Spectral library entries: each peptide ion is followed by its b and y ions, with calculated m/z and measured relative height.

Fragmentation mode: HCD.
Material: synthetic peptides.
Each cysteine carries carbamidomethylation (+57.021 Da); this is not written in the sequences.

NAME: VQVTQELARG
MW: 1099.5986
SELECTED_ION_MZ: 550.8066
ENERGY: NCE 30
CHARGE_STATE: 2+
228.134 86 = b2
232.140 4 = y2
303.178 6 = y3
327.203 13 = b3
337.185 1 = y6²⁺
387.709 3 = y7²⁺
416.262 8 = y4
428.250 4 = b4
501.272 3 = y9²⁺
545.304 13 = y5
673.363 19 = y6
774.410 67 = y7
798.436 3 = b7
873.479 100 = y8
1001.537 4 = y9
//

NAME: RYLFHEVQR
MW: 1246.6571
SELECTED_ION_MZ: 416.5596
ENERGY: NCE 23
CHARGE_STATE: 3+
175.119 13 = y1
303.178 15 = y2
320.172 4 = b2
334.677 64 = y5²⁺
359.195 95 = b5²⁺
402.246 67 = y3
408.212 6 = y6²⁺
423.716 68 = b6²⁺
433.256 27 = b3
464.754 1 = y7²⁺
473.251 11 = b7²⁺
531.289 100 = y4
537.280 5 = b8²⁺
546.285 6 = y8²⁺
580.324 77 = b4
668.347 13 = y5
717.383 5 = b5
815.416 1 = y6
//

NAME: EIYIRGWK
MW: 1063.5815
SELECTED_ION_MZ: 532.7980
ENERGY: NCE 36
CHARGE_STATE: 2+
147.113 13 = y1
243.134 10 = b2
330.203 2 = y5²⁺
333.192 2 = y2
390.214 6 = y3
411.735 18 = y6²⁺
468.277 7 = y7²⁺
546.315 16 = y4
659.399 28 = y5
675.382 2 = b5
732.404 3 = b6
822.462 100 = y6
918.483 8 = b7
935.546 6 = y7
//

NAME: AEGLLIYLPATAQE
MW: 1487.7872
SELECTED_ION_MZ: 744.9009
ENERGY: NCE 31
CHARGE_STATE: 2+
148.060 9 = y1
201.087 8 = b2
258.108 55 = b3
276.119 29 = y2
347.156 6 = y3
371.193 21 = b4
448.204 7 = y4
484.277 32 = b5
597.361 20 = b6
616.294 100 = y6
729.378 25 = y7
760.424 27 = b7
873.508 16 = b8
892.441 4 = y8
//

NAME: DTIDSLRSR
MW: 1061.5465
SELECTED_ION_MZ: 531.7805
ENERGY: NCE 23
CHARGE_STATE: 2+
175.119 5 = y1
217.082 4 = b2
262.151 3 = y2
309.688 62 = y5²⁺
367.201 2 = y6²⁺
423.743 3 = y7²⁺
445.193 3 = b4
474.267 100 = y8²⁺
618.368 2 = y5
733.395 2 = y6
801.410 2 = b7
888.442 2 = b8
//

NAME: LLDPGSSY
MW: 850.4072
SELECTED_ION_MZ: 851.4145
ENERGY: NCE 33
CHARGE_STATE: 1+
182.081 5 = y1
227.175 4 = b2
269.113 6 = y2
342.202 10 = b3
356.145 5 = y3
413.167 3 = y4
496.277 4 = b5
510.219 100 = y5
583.309 5 = b6
625.246 11 = y6
670.341 4 = b7
//

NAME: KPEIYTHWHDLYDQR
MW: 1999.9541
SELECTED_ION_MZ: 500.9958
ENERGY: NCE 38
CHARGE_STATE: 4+
175.119 13 = y1
226.155 5 = b2
291.138 1 = y4²⁺
303.178 100 = y2
355.198 2 = b3
418.204 23 = y3
436.544 2 = b10³⁺
468.282 5 = b4
473.723 4 = y7²⁺
566.762 3 = y8²⁺
581.268 32 = y4
596.799 3 = b9²⁺
631.345 3 = b5
635.292 6 = y9²⁺
654.312 11 = b10²⁺
685.815 2 = y10²⁺
694.352 16 = y5
732.393 3 = b6
767.347 2 = y11²⁺
809.379 14 = y6
823.889 2 = y12²⁺
869.452 2 = b7
888.410 2 = y13²⁺
946.438 17 = y7
1055.531 3 = b8
1132.517 11 = y8
1269.576 2 = y9
//

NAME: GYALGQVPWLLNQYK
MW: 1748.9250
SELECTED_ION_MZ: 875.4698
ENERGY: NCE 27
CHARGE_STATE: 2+
147.113 1 = y1
221.092 6 = b2
292.129 27 = b3
310.176 3 = y2
405.213 6 = b4
438.235 2 = y3
462.235 3 = b5
531.293 2 = y8²⁺
552.278 9 = y4
590.293 7 = b6
665.362 8 = y5
689.362 20 = b7
729.909 2 = y12²⁺
778.446 5 = y6
964.525 3 = y7
972.494 1 = b9
1061.578 100 = y8
1085.578 2 = b10
1160.646 15 = y9
1198.662 1 = b11
1288.705 4 = y10
1345.726 17 = y11
1458.810 2 = y12
//

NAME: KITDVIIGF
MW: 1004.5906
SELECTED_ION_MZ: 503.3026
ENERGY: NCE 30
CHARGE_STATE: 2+
166.086 100 = y1
223.108 100 = y2
242.186 4 = b2
335.710 1 = b6²⁺
336.192 15 = y3
343.234 3 = b3
392.252 2 = b7²⁺
458.261 8 = b4
557.329 31 = b5
670.413 89 = b6
783.497 36 = b7
840.519 17 = b8
//

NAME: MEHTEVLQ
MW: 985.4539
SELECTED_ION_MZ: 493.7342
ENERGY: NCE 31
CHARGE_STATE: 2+
147.076 100 = y1
260.160 19 = y2
314.623 2 = b5²⁺
398.149 15 = b3
499.197 12 = b4
628.240 52 = b5
727.308 61 = b6
840.392 10 = b7
//

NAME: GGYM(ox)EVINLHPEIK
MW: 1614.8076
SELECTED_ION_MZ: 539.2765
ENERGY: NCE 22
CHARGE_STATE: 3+
260.197 25 = y2
278.114 25 = b3
425.149 25 = b4
425.743 19 = y7²⁺
482.285 31 = y8²⁺
486.292 19 = y4
531.819 38 = y9²⁺
554.192 6 = b5
596.340 75 = y10²⁺
623.351 6 = y5
653.260 12 = b6
669.858 100 = y11²⁺
678.816 12 = b12²⁺
751.390 12 = y12²⁺
//

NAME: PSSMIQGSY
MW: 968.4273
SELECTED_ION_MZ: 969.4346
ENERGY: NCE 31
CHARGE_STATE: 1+
182.081 8 = y1
185.092 11 = b2
269.113 8 = y2
272.124 53 = b3
326.135 2 = y3
403.165 100 = b4
454.193 15 = y4
516.249 40 = b5
567.277 6 = y5
644.307 20 = b6
701.329 3 = b7
788.361 3 = b8
//

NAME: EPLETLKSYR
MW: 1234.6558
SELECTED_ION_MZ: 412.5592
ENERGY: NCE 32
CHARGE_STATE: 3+
175.119 40 = y1
227.103 2 = b2
277.158 23 = y4²⁺
333.700 14 = y5²⁺
338.182 15 = y2
340.187 3 = b3
384.224 56 = y6²⁺
425.214 100 = y3
448.745 53 = y7²⁺
449.748 4 = b8²⁺
505.287 54 = y8²⁺
553.309 90 = y4
553.814 5 = y9²⁺
666.393 31 = y5
683.361 2 = b6
767.441 38 = y6
896.484 12 = y7
//